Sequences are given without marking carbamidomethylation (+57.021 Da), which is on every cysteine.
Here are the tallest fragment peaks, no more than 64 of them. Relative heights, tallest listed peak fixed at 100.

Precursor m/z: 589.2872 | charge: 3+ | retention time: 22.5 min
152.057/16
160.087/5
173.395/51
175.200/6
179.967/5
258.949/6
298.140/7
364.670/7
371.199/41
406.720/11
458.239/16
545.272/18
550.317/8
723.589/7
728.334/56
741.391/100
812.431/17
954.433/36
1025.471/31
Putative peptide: VRGADNDPEAPVSPGER [very likely]
Mods: none; Chemical formula: C72H116N24O28; Calculated monoisotopic mass: 1764.8391 Da; Precursor error: +0.4 ppm; Source protein: NADH-quinone oxidoreductase subunit I (nqo9, A0A0D8FXH4); Protein's organism: Ferrimicrobium acidiphilum; Termini: one end was not made by the enzyme; Stretches of unproven order: V1-D7, P8-E9, P11-V12, P14-R17
Assigned peaks: 298.140 [internal PEA]; 364.670 [b(7) 2+]; 371.199 [y(7) 2+]; 406.720 [y(8) 2+]; 458.239 [y(4)]; 545.272 [y(5)]; 728.334 [b(7)]; 741.391 [y(7)]; 812.431 [y(8)]; 954.433 [b(9)]; 1025.471 [b(10)]

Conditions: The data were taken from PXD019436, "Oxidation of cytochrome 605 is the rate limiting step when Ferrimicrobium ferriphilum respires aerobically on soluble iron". The specimen is from Ferrimicrobium acidiphilum DSM 19497. For digestion, trypsin was used. Instrument used: Orbitrap Fusion. Fragmentation used: HCD.